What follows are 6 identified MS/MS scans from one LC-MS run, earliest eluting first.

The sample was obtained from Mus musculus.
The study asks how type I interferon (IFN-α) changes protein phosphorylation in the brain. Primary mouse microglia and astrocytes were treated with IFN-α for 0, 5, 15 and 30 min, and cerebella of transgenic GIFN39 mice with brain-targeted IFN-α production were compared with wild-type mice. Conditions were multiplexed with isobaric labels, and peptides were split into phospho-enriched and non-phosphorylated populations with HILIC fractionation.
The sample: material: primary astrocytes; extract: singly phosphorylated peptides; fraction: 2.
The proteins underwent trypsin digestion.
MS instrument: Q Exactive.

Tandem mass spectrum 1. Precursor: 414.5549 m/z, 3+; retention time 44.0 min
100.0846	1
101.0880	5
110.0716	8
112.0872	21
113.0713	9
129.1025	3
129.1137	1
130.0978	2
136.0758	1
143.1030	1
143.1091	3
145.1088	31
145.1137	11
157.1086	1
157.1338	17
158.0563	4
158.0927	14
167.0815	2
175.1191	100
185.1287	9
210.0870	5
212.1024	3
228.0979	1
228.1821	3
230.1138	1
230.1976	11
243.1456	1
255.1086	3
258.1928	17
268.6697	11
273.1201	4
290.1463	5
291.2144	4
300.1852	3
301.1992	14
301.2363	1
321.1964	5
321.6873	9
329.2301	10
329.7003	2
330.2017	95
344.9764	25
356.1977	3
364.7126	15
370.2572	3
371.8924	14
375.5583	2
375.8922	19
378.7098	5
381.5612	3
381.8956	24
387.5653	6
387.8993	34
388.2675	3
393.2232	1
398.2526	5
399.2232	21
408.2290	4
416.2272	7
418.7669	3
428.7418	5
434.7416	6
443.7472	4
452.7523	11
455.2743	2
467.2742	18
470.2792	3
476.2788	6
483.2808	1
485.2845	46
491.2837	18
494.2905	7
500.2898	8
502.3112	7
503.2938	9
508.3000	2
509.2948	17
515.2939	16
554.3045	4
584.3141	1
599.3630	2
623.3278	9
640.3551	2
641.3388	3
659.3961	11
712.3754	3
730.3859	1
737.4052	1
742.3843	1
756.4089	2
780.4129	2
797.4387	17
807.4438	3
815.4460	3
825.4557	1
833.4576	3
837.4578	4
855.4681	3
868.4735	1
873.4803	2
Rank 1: [iTRAQ4plex]-LASS[Phospho]PK[iTRAQ4plex]DR (90%) / [iTRAQ4plex]-LAS[Phospho]SPK[iTRAQ4plex]DR (10%)
Monoisotopic mass: 1240.6420 Da
Precursor error: +0.7 ppm
Residues the ladder does not order: S3-S4, P5-K6
Ion assignments, assuming the first: [(112.0872, "imm. R-17"), (129.1137, "imm. R"), (145.1088, "tag ion"), (157.1086, "y1-18"), (158.0927, "y1-17"), (175.1191, "y1"), (230.1976, "a1"), (258.1928, "b1"), (273.1201, "y2-17"), (290.1463, "y2"), (301.2363, "a2"), (321.1964, "y4-18^2"), (321.6873, "y4-17^2"), (329.2301, "b2"), (330.2017, "y4^2"), (364.7126, "y5-98^2"), (370.2572, "int. PK[iTRAQ4plex]"), (381.8956, "prec-98^3"), (388.2675, "a3"), (398.2526, "b3-18"), (408.2290, "y6-98^2"), (443.7472, "y7-98^2"), (485.2845, "b4-98"), (659.3961, "y4"), (815.4460, "y6-98")]

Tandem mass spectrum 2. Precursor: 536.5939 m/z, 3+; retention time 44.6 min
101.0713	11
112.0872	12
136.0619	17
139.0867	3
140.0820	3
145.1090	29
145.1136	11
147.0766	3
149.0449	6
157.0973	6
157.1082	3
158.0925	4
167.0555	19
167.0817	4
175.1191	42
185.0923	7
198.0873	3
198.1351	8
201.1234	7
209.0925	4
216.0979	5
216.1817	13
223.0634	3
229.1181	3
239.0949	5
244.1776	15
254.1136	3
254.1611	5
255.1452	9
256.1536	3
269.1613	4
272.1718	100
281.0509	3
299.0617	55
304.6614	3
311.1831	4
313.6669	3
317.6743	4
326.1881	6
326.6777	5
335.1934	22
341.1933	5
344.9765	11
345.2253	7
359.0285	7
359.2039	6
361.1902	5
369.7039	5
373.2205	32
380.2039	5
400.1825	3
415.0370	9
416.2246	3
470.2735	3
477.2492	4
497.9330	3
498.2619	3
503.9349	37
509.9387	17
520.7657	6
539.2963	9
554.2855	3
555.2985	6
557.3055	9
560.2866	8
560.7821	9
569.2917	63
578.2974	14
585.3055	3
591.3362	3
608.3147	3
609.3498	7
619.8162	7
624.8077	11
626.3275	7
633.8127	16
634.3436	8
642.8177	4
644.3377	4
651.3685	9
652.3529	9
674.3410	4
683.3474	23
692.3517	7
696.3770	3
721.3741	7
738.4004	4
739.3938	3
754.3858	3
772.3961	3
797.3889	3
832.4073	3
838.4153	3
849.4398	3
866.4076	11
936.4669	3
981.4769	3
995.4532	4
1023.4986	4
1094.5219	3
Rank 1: [iTRAQ4plex]-VEPSSQS[Phospho]PGRSPR (95%)
Monoisotopic mass: 1606.7586 Da
Precursor error: +0.8 ppm
Residues the ladder does not order: P8-R10
Ion assignments: [(101.0713, "imm. Q"), (112.0872, "imm. R-17"), (145.1090, "tag ion"), (157.0973, "int. PS-28"), (157.1082, "y1-18"), (158.0925, "y1-17"), (167.0817, "int. PS-18"), (175.1191, "y1"), (185.0923, "int. PS"), (198.0873, "int. SQ-18"), (216.0979, "int. SQ"), (216.1817, "a1"), (244.1776, "b1"), (254.1611, "y2-18"), (255.1452, "y2-17"), (272.1718, "y2"), (311.1831, "int. PGR"), (326.1881, "y6-18^2"), (326.6777, "y6-17^2"), (335.1934, "y6^2"), (341.1933, "y3-18"), (345.2253, "a2"), (359.2039, "y3"), (369.7039, "y7-98^2"), (373.2205, "b2"), (400.1825, "int. PSSQ"), (470.2735, "b3"), (477.2492, "y9-98^2"), (503.9349, "prec-98^3"), (520.7657, "y10-98^2"), (539.2963, "b4-18"), (555.2985, "y5-17"), (557.3055, "b4"), (569.2917, "y11-98^2"), (619.8162, "b11-98^2"), (626.3275, "b5-18"), (633.8127, "y12-98^2"), (644.3377, "b5"), (651.3685, "y6-18"), (652.3529, "y6-17"), (738.4004, "y7-98"), (754.3858, "b6-18"), (772.3961, "b6")]

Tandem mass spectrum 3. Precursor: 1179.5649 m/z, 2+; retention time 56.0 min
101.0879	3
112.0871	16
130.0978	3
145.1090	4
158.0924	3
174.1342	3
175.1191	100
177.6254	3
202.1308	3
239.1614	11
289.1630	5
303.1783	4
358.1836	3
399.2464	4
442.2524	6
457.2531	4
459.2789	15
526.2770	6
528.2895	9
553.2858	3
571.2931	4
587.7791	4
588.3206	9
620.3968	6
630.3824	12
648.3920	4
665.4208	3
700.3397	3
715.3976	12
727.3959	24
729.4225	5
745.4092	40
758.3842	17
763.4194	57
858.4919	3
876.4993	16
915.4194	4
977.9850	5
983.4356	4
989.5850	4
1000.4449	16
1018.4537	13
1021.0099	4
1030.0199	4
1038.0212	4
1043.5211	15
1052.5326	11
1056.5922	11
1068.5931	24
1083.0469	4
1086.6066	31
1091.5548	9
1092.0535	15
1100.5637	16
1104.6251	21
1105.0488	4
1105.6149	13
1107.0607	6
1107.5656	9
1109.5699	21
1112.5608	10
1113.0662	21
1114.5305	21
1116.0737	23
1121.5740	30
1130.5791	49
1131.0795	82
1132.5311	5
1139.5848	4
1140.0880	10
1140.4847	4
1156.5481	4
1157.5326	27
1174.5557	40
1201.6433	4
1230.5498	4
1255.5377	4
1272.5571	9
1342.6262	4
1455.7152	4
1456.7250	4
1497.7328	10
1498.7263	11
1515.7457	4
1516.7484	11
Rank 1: [iTRAQ4plex]-GSS[Phospho]K[iTRAQ4plex]DLLDNQSQEEQRR (90%) / [iTRAQ4plex]-GS[Phospho]SK[iTRAQ4plex]DLLDNQSQEEQRR (5%)
Monoisotopic mass: 2357.1216 Da
Precursor error: -2.7 ppm
Residues the ladder does not order: S3-D5, L6-D8, N9-E13, Q15-R16
Ion assignments, assuming the first: [(112.0871, "imm. R-17"), (145.1090, "tag ion"), (158.0924, "y1-17"), (174.1342, "a1"), (175.1191, "y1"), (202.1308, "b1"), (289.1630, "b2"), (358.1836, "b3-98"), (442.2524, "y3-17"), (459.2789, "y3"), (571.2931, "y4-17"), (587.7791, "y9^2"), (588.3206, "y4"), (630.3824, "b4-98"), (700.3397, "y5-17"), (745.4092, "b5-98"), (758.3842, "y12^2"), (858.4919, "b6-98"), (915.4194, "y7-17"), (1030.0199, "y16-98^2"), (1043.5211, "b16-98^2"), (1052.5326, "b7-17"), (1086.6066, "b8-98"), (1130.5791, "prec-98^2"), (1131.0795, "prec-98^2+i"), (1156.5481, "y9-18"), (1157.5326, "y9-17"), (1174.5557, "y9"), (1272.5571, "y10-17"), (1497.7328, "y12-18"), (1498.7263, "y12-17"), (1515.7457, "y12")]

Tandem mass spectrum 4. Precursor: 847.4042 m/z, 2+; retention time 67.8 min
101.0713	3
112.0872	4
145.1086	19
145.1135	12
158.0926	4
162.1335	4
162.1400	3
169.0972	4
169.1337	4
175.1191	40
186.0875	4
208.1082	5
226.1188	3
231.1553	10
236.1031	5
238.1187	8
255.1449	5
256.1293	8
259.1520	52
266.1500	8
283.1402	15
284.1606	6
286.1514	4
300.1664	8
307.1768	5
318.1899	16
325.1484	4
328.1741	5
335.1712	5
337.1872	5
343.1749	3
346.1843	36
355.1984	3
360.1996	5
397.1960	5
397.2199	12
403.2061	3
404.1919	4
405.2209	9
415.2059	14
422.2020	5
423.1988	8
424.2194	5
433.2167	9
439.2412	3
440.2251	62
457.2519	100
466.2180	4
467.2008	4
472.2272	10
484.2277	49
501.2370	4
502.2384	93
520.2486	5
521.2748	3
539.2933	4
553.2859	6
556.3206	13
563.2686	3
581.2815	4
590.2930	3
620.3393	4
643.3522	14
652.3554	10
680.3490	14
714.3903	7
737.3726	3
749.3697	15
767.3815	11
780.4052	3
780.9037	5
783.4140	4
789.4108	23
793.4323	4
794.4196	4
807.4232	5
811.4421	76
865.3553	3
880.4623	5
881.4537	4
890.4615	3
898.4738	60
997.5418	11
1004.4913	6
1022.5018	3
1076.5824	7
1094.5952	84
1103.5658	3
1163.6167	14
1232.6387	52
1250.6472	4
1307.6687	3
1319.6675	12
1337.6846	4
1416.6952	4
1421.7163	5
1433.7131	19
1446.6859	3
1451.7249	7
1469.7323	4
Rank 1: [iTRAQ4plex]-NSSS[Phospho]PVSPASVPGQR (99%)
Monoisotopic mass: 1692.7954 Da
Precursor error: -0.9 ppm
Residues the ladder does not order: G13-Q14
Ion assignments: [(101.0713, "imm. Q"), (112.0872, "imm. R-17"), (145.1086, "tag ion"), (158.0926, "y1-17"), (169.0972, "int. PA"), (175.1191, "y1"), (186.0875, "int. GQ"), (231.1553, "a1"), (238.1187, "int. SPA-18"), (256.1293, "int. SPA"), (259.1520, "b1"), (266.1500, "int. PVS-18"), (283.1402, "int. PGQ"), (284.1606, "int. PVS"), (286.1514, "y2-17"), (318.1899, "a2"), (328.1741, "b2-18"), (343.1749, "y3-17"), (346.1843, "b2"), (355.1984, "int. VSPA"), (360.1996, "y3"), (397.2199, "y8-18^2"), (405.2209, "a3"), (415.2059, "b3-18"), (433.2167, "b3"), (439.2412, "y4-18"), (440.2251, "y4-17"), (457.2519, "y4"), (502.2384, "b4-98"), (539.2933, "y5-17"), (556.3206, "y5"), (643.3522, "y6"), (714.3903, "y7"), (793.4323, "y8-18"), (794.4196, "y8-17"), (811.4421, "y8"), (865.3553, "b7-18"), (880.4623, "y9-18"), (881.4537, "y9-17"), (898.4738, "y9"), (997.5418, "y10"), (1076.5824, "y11-18"), (1094.5952, "y11"), (1163.6167, "y12-98"), (1250.6472, "y13-98"), (1337.6846, "y14-98"), (1421.7163, "b14-98")]

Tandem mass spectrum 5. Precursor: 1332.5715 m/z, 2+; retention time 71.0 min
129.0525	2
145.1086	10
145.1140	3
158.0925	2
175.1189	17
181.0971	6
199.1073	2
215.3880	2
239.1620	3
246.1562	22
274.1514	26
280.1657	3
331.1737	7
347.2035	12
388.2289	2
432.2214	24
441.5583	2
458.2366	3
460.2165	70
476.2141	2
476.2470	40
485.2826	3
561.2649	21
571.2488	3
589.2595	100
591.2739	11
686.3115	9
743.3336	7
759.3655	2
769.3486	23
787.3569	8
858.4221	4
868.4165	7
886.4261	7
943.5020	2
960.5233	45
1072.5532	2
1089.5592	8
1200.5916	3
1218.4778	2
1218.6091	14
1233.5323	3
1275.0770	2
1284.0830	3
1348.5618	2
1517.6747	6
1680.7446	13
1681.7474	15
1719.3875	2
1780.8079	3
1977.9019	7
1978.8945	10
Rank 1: [iTRAQ4plex]-EGEEPTVYS[Phospho]DDEEPK[iTRAQ4plex]DETAR (99%)
Monoisotopic mass: 2663.1367 Da
Precursor error: -3.1 ppm
Residues the ladder does not order: Y8-D11, P14-K15
Ion assignments: [(145.1086, "tag ion"), (158.0925, "y1-17"), (175.1189, "y1"), (181.0971, "int. PT-18"), (199.1073, "int. PT"), (246.1562, "y2"), (274.1514, "b1"), (331.1737, "b2"), (347.2035, "y3"), (388.2289, "int. K[iTRAQ4plex]D"), (432.2214, "a3"), (458.2366, "y4-18"), (460.2165, "b3"), (476.2470, "y4"), (485.2826, "int. PK[iTRAQ4plex]D"), (561.2649, "a4"), (571.2488, "b4-18"), (589.2595, "b4"), (591.2739, "y5"), (686.3115, "b5"), (759.3655, "a6"), (769.3486, "b6-18"), (787.3569, "b6"), (868.4165, "b7-18"), (886.4261, "b7"), (943.5020, "y7-17"), (960.5233, "y7"), (1089.5592, "y8"), (1200.5916, "y9-18"), (1218.6091, "y9"), (1233.5323, "b10-98"), (1348.5618, "b11-98"), (1517.6747, "y12-98"), (1680.7446, "y13-98"), (1681.7474, "y13-98+i"), (1977.9019, "y16-98"), (1978.8945, "y16-98+i")]

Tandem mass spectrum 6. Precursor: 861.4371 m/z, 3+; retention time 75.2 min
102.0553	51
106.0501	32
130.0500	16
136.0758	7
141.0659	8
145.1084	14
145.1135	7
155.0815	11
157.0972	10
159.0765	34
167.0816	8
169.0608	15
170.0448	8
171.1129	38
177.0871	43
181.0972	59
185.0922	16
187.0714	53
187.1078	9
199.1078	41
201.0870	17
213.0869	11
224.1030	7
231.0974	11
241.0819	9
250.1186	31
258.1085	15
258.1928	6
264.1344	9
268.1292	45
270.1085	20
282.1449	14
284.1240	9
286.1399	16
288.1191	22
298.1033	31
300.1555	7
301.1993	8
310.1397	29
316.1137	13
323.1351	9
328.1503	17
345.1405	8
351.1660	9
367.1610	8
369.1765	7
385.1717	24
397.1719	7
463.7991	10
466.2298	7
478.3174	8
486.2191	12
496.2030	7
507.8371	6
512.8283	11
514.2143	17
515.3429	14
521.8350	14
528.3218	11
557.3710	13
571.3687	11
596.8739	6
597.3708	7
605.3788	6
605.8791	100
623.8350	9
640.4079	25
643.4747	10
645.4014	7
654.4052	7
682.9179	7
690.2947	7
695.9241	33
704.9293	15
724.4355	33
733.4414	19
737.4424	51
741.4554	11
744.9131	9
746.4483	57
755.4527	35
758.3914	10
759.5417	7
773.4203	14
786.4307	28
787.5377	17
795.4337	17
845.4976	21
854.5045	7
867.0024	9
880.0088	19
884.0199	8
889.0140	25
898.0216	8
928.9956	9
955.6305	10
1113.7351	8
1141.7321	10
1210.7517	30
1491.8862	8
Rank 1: [iTRAQ4plex]-ITRK[iTRAQ4plex]PASVS[Phospho]PTTPTSPTEGEAS (99%)
Monoisotopic mass: 2581.2880 Da
Precursor error: +0.6 ppm
Residues the ladder does not order: T2-R3, P5-A6, S9-S15, P16-E20
Ion assignments: [(102.0553, "imm. E"), (106.0501, "y1"), (145.1084, "tag ion"), (159.0765, "y2-18"), (177.0871, "y2"), (258.1085, "int. GEA"), (258.1928, "b1"), (268.1292, "int. PTS-18"), (282.1449, "int. PTT-18"), (286.1399, "int. PTS"), (288.1191, "y3-18"), (298.1033, "int. EGE-18"), (300.1555, "int. PTT"), (310.1397, "int. PTE-18"), (316.1137, "int. EGE"), (328.1503, "int. PTE"), (345.1405, "y4-18"), (385.1717, "int. PTEG"), (478.3174, "b6^2"), (512.8283, "b7-18^2"), (514.2143, "int. PTEGE"), (515.3429, "b3"), (521.8350, "b7^2"), (571.3687, "b8^2"), (605.8791, "b9-98^2"), (654.4052, "b10-98^2"), (690.2947, "y7"), (704.9293, "b11-98^2"), (744.9131, "b11-18^2"), (755.4527, "b12-98^2"), (759.5417, "a4"), (787.5377, "b4"), (795.4337, "b12-18^2"), (854.5045, "b14-98^2"), (898.0216, "b15-98^2"), (955.6305, "b6"), (1113.7351, "a8"), (1141.7321, "b8"), (1210.7517, "b9-98")]